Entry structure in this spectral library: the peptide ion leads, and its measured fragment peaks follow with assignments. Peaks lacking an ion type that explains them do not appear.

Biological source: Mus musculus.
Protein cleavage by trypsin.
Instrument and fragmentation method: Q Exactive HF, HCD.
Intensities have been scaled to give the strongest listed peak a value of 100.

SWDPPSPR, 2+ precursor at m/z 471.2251
175.118/18.1 y1,
246.122/34.0 a2,
274.117/17.9 b2,
277.157/23.4 y5²⁺,
456.255/17.0 y4,
553.307/100.0 y5
Estimated probability: 0.95